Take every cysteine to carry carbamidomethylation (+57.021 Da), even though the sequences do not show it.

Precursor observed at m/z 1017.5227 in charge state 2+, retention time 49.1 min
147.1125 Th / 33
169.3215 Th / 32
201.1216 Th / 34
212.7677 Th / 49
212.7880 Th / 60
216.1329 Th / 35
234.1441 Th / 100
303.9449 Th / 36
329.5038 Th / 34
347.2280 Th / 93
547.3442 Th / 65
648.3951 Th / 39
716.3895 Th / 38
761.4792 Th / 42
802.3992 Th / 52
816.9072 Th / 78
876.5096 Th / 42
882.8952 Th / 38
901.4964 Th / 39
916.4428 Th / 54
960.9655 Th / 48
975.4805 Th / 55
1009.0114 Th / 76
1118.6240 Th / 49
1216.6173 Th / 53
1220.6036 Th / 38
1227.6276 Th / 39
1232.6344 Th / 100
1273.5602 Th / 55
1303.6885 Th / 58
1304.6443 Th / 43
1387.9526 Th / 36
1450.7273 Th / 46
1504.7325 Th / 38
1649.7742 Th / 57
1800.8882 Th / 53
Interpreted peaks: 147.11 [y1 +K], 234.14 [y2 +S], 347.23 [y3 +L], 547.34 [y5 +SL], 648.40 [y6 +T], 761.48 [y7 +L], 876.51 [y8 +D], 1118.62 [y10 +NQ], 1232.63 [y11 +N], 1303.69 [y12 +A], 716.39 [y13(2+) +K], 960.97 [y18(2+)], 201.12 [b2 +IS], 802.40 [b8], 916.44 [b9 +N], 1273.56 [b12 +NQD], 1800.89 [b17], 216.13 [y2-18], 1009.01 [parent-17(2+)]
Assignment: ISTEGDKANNQDLTSLLSK, probability 0.99
Elemental formula: C84H144N24O34 | Calculated mass: 2033.0277 Da | Mass error: +1.6 ppm | Matched intensity: 58% | Bonds covered: 13 of 18 | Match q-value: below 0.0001 | From protein: Protein phosphatase 1 regulatory subunit 3A (Ppp1r3a, Q99MR9) | Location: 535-553 | Observed mass: 2033.031 Da

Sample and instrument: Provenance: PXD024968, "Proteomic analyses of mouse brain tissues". Sample source (organism): Mus musculus. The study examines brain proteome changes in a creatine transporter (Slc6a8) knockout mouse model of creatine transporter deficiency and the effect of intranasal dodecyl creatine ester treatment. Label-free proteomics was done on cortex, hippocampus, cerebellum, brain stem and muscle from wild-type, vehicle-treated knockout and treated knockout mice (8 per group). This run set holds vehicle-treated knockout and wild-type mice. The proteins were cleaved with trypsin. Acquired on Q Exactive HF with HCD.